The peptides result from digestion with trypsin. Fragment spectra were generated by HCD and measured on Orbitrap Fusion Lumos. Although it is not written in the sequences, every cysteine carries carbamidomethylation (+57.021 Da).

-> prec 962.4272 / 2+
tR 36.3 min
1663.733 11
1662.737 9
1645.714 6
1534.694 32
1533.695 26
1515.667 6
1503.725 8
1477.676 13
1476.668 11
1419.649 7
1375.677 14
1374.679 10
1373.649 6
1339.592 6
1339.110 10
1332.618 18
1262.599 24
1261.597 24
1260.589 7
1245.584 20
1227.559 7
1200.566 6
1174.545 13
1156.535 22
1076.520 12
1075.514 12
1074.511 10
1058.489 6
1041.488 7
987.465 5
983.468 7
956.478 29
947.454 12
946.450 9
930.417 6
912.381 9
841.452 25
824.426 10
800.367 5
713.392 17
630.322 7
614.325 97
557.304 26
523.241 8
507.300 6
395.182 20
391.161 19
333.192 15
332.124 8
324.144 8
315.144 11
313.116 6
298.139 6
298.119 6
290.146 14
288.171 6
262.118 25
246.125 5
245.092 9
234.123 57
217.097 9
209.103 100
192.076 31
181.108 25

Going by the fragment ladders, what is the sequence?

Precursor m/z 962.4272 at 2+ works out to 1922.840 Da neutral mass.

The y-ion series, read from the C-terminus, with a start of 19.018 (water plus a proton):
y2 290.146: +271.128 = a gap that fits D + R (order open)
y(n) 557.304: +267.158 = residues left unassigned
y(n) 614.325: +57.021 = G
y(n) 713.392: +99.067 = V
y(n) 841.452: +128.060 = Q
y(n) 956.478: +115.026 = D
y(n) 1174.545: +218.067 = a gap that fits A + M(+15.99), or M + S (order open)
y(n) 1245.584: +71.039 = A
y(n) 1332.618: +87.034 = S
y(n) 1419.649: +87.031 = S
y(n) 1476.668: +57.019 = G
y(n) 1533.695: +57.027 = G
y(n) 1662.737: +129.042 = E
From the last y ion to the whole peptide (MH+): 261.11 = a gap that fits F + N (order open)

b ions read from the N-terminal end; the starting point is a proton (1.007):
b2 262.118: +261.111 = a gap that fits F + N (order open)
b3 391.161: +129.043 = E

From these steps alone: (261.111 Da)EGGSSA(218.067 Da)DQVG(267.158 Da)(271.128 Da).

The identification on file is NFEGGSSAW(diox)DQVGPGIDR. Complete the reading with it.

Gap 261.111 -> NF (261.111)
Gap 218.067 -> W(diox) (218.069)
Gap 267.158 -> PGI (267.158)
Gap 271.128 -> DR (271.128)
Calculated mass 1922.839 Da; observed 1922.840 Da.

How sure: fairly high, 90%
Annotated peaks:
* 290.146 = y(2) +DR
* 557.304 = y(5) +PGI
* 614.325 = y(6) +G
* 713.392 = y(7) +V
* 841.452 = y(8) +Q
* 956.478 = y(9) +D
* 1174.545 = y(10) +W(diox)
* 1245.584 = y(11) +A
* 1332.618 = y(12) +S
* 1419.649 = y(13) +S
* 1476.668 = y(14) +G
* 1533.695 = y(15) +G
* 1662.737 = y(16) +E
* 262.118 = b(2) +NF
* 391.161 = b(3) +E
* 824.426 = y(8)-NH3
* 1156.535 = y(10)-H2O
* 1645.714 = y(16)-NH3
* 245.092 = b(2)-NH3
* 234.123 = a(2)
* 1477.676 = y(14) 13C
* 1534.694 = y(15) 13C
* 1663.733 = y(16) 13C